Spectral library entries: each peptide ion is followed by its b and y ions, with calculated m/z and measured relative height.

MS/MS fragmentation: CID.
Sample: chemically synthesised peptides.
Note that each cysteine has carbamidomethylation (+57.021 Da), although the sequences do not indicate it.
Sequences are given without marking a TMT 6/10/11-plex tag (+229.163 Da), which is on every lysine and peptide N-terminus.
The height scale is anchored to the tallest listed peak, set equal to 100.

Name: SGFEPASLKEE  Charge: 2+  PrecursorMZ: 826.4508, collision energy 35
317.202 5 b1
374.224 6 b2
501.787 2 y7(2+)
521.292 18 b3
634.361 16 y3
639.843 2 y9(2+)
650.335 75 b4
688.403 38 b9(2+)
747.387 16 b5
752.924 43 b10(2+)
818.425 5 b6
834.477 8 y5
905.457 11 b7
1002.567 100 y7
1018.541 7 b8
1131.609 11 y8
1278.678 5 y9
1335.699 10 y10

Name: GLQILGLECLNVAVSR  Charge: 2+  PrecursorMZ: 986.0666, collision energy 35
287.192 7 b1
361.219 7 y3
400.276 27 b2
432.257 10 y4
528.334 77 b3
531.325 10 y5
641.418 63 b4
645.368 10 y6
754.502 70 b5
758.452 10 y7
786.432 20 y14(2+)
811.524 37 b6
918.483 50 y8
924.608 40 b7
1047.525 33 y9
1053.651 40 b8
1160.609 23 y10
1213.681 17 b9
1217.631 100 y11
1326.765 13 b10
1330.715 67 y12
1440.808 10 b11
1443.799 27 y13
1539.877 10 b12
1571.857 13 y14
1610.914 3 b13
1684.941 7 y15
1709.982 7 b14
1797.014 7 b15

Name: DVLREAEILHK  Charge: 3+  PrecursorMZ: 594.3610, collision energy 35
257.171 21 y2(2+)
313.713 3 y3(2+)
345.197 18 b1
357.229 15 b4(2+)
370.255 3 y4(2+)
376.276 85 y1
421.750 12 b5(2+)
434.776 6 y5(2+)
444.266 12 b2
457.269 15 b6(2+)
470.295 6 y6(2+)
513.335 76 y2
521.790 100 b7(2+)
534.816 9 y7(2+)
557.350 24 b3
578.332 55 b8(2+)
612.867 3 y8(2+)
626.419 30 y3
634.874 67 b9(2+)
669.409 15 y9(2+)
703.404 73 b10(2+)
713.451 15 b4
718.943 67 y10(2+)
739.503 39 y4
842.493 3 b5
868.545 6 y5
939.582 6 y6
1042.573 9 b7
1068.625 6 y7
1155.657 9 b8
1268.741 15 b9
1405.800 3 b10